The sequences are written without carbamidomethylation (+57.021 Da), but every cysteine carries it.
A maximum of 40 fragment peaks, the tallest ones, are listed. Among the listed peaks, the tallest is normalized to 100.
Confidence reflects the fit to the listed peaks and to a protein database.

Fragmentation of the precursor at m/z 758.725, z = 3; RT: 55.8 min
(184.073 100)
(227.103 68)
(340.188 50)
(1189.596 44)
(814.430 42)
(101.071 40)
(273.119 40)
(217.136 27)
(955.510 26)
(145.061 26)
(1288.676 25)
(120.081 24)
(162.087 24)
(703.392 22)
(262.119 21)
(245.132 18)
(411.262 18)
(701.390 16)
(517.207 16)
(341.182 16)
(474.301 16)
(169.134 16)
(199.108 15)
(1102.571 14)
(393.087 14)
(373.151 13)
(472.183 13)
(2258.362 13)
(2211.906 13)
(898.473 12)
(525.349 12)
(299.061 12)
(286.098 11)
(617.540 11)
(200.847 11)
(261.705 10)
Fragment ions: 474.301: y4; 898.473: y7; 955.510: y8; 1102.571: y9; 1189.596: y10; 1288.676: y11; 701.390: y12^2; 814.430: y14^2; 145.061: b2; 273.119: b3; 517.207: b5-17; 340.188: internal-LPE; 101.071: Q immonium; 120.081: F immonium
Peptide: SGQFNLPEIVSFGTWHVVTR
Probability: 99%
Other candidates: n/a
Molecular formula: C105H156N28O29
Calculated mass: 2273.1593 Da
Matched intensity: 45%
Residues whose order the peaks leave open: S1-G2, F4-L6, P7-E8, T14-H16, V17-R20

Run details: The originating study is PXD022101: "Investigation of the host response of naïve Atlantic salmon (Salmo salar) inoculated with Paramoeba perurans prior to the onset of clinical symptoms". Taxonomy: Salmo salar. Recorded for this sample: material: blood serum. Proteins were cut into peptides with trypsin. Fragment spectra were generated by HCD and measured on Q Exactive.